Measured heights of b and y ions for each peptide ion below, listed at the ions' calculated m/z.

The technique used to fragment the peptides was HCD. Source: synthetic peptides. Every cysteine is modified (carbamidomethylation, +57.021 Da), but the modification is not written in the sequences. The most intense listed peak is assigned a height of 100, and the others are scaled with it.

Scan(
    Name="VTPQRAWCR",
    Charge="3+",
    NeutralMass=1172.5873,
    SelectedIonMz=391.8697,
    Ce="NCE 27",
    mz=[175.119,201.123,374.687,438.716,487.243,537.767,592.266],
    height=[4,8,2,8,100,12,2],
    annotation=["y1","b2","y5++","y6++","y7++","y8++","y4"]
)

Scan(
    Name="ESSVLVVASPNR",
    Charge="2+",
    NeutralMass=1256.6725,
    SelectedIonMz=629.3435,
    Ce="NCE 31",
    mz=[175.119,217.082,304.114,386.215,403.182,473.247,516.266,544.284,615.335,643.352,742.421,855.505,954.573,1041.605],
    height=[12,4,7,10,12,34,11,58,5,100,77,58,3,7],
    annotation=["y1","b2","b3","y3","b4","y4","b5","y5","b6","y6","y7","y8","y9","y10"]
)

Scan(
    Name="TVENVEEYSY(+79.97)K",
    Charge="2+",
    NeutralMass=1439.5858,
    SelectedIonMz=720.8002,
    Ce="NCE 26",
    mz=[147.113,201.123,330.166,390.142,444.209,477.174,499.199,543.277,556.221,620.742,640.238,670.276,672.320,769.280,801.362,898.323,964.426,997.391,1111.434,1240.477,1339.545],
    height=[3,85,20,11,19,31,3,23,2,17,37,4,3,32,3,88,1,34,59,100,2],
    annotation=["y1","b2","b3","y2","b4","y3","y7++","b5","y8++","y9++","y4","y10++","b6","y5","b7","y6","b8","y7","y8","y9","y10"]
)

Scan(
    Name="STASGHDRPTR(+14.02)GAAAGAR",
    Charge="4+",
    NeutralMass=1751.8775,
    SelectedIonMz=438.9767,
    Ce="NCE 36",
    mz=[175.119,189.087,303.178,366.548,374.215,404.890,450.576,469.583,471.267,498.594,522.273,549.318,555.956,573.310],
    height=[8,10,2,27,3,4,6,15,16,56,100,8,15,9],
    annotation=["y1","b2","y3","y11+++","y4","y12+++","y13+++","y14+++","y10++","y15+++","y16+++","y11++","y17+++","y7"]
)

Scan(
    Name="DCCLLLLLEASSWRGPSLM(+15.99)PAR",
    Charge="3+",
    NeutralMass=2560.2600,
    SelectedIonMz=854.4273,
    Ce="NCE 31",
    mz=[175.119,276.065,343.209,436.096,549.180,593.811,637.327,662.264,680.843,716.362,775.348,780.883,787.413,837.425,844.435,888.432,893.967,950.509,1001.516,1007.051,1063.593,1143.609],
    height=[12,31,6,46,29,4,9,27,13,29,16,45,4,81,6,9,98,100,2,67,31,34],
    annotation=["y1","b2","y3","b3","b4","y10++","y11++","b5","y12++","y13++","b6","y14++","y7","y15++","y8","b7","y16++","y17++","b8","y18++","y19++","y20++"]
)

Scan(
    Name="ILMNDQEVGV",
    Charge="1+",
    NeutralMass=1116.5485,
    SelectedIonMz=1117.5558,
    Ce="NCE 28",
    mz=[175.108,227.175,274.176,358.216,403.219,531.277,587.286,715.344,844.387,891.388,943.455,1000.477],
    height=[3,30,4,9,5,12,48,30,100,12,49,14],
    annotation=["y2","b2","y3","b3","y4","y5","b5","b6","b7","y8","b8","b9"]
)